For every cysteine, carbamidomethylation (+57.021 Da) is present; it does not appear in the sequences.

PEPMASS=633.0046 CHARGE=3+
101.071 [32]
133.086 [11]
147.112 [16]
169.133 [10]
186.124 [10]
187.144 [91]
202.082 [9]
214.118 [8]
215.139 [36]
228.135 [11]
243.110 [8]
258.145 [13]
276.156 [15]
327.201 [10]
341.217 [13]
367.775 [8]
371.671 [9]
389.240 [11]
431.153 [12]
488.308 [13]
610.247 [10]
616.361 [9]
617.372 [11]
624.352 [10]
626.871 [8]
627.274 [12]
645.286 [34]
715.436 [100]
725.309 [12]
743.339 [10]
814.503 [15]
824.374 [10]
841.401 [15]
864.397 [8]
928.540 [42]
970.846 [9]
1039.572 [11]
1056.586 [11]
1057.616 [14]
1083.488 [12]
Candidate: TLNSNDPVQNVVQVLEK
Reliability: 99%
Modified residues: none
Monoisotopic mass: 1895.9953 Da
Intensity explained: 85%
Backbone bonds with an ion: 11 of 16
Protein's organism: Homo sapiens
Precursor neutral mass: 1895.992 Da
Order not shown by the fragments: T1-L2, N3-D6, P7-V8
Labelled peaks: {"y1": 147.11, "y2": 276.16, "y3": 389.24, "y4": 488.31, "y5": 616.36, "y6": 715.44, "y7": 814.50, "y8": 928.54, "y9": 1056.59, "y11++": 626.87, "b2": 215.14, "b6": 645.29, "b8": 841.40, "b10": 1083.49, "y2-H2O": 258.15, "y9-NH3": 1039.57, "b6-H2O": 627.27, "b7-NH3": 725.31, "b8-NH3": 824.37, "a2": 187.14, "internal NV-CO": 186.12, "internal NS": 202.08, "internal NV": 214.12, "internal LN": 228.14, "internal QN": 243.11, "internal VVQ": 327.20, "internal QVL": 341.22, "internal NSND": 431.15, "imm(Q)": 101.07}

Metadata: The material is from Homo sapiens. Experimental condition: method: Q Exactive, LC-MS/MS. The digestion used trypsin. The spectra were recorded with HCD fragmentation.